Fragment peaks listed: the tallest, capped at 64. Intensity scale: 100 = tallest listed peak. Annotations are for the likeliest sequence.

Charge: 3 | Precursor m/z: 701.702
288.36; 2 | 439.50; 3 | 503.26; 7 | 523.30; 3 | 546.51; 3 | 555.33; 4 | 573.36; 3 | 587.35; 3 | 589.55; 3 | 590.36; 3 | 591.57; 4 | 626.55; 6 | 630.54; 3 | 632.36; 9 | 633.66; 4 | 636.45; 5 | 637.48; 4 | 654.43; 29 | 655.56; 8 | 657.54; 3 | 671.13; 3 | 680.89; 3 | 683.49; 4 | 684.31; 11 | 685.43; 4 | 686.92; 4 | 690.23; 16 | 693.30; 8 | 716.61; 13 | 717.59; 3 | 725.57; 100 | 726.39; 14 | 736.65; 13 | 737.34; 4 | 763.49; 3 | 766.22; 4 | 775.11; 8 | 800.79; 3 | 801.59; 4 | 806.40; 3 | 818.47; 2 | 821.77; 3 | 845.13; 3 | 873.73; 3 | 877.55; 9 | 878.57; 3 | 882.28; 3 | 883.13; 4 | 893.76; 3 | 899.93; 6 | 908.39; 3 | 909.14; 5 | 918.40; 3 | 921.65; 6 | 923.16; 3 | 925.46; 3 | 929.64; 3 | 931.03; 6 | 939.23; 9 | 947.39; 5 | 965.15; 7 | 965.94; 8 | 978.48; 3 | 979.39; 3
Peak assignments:
ion	m/z
y2+	288.36
y4+	503.26
y5+	632.36
y6+	763.49
y7+	877.55
y8+	978.48
y13++	725.57
y14++	775.11
y17++	939.23
b5+	555.33
b6+	654.43
b14++	736.65
y13-H2O++	716.61
b6+ 13C	655.56
y7+ 13C	878.57
Putative peptide: ILLSQVPGGM[+15.9949]LTNMESQLR
How sure: 98%
Could also be: -
Molecular formula: C89H155N25O29S2; Monoisotopic mass: 2102.0864 Da; Intensity explained: 50%; Cleavages seen: 9 of 18; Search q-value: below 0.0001; Measured neutral mass: 2102.084 Da

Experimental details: Organisms in this study: Bathymodiolus thermophilus and Bathymodiolus azoricus. Experimental condition: material: gill tissue. The proteins had been digested by trypsin. MS2 resolution: low (0.5 m/z tolerance).